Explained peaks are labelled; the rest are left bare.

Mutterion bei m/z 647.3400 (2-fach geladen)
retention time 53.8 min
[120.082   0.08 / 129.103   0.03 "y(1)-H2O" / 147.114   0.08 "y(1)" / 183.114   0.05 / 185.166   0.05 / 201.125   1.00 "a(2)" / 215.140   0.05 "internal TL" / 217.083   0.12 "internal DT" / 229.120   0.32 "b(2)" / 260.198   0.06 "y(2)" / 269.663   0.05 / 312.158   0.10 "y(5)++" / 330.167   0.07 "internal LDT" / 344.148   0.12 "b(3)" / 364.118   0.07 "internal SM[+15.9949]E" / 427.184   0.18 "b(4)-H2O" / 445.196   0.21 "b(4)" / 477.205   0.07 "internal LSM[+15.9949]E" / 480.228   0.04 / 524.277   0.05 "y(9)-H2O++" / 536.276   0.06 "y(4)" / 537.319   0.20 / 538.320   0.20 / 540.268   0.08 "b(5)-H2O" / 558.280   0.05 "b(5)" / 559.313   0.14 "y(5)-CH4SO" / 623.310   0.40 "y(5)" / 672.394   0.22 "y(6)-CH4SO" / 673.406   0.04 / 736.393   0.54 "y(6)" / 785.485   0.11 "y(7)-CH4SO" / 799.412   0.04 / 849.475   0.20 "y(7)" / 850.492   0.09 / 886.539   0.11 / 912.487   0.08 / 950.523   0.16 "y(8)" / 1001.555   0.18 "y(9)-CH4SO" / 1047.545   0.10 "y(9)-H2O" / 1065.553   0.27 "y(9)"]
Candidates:
  DLDTLLSM[+15.9949]EIK, 99%
Modifications: oxidation on M8
Elemental formula: C55H96N12O21S
Monoisotopic mass: 1292.6534 Da
Error: +9.3 ppm
Backbone bonds with an ion: 8 of 10
Protein: Engulfment and cell motility protein 1 (ELMO1, Q92556)
Position in protein: 685-695
Organism: Homo sapiens
Precursor neutral mass: 1292.665 Da
Residues the ladder does not order: D1-L2, M8-E9

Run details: The sample analysed here came from Homo sapiens. Method used for fragmentation: HCD.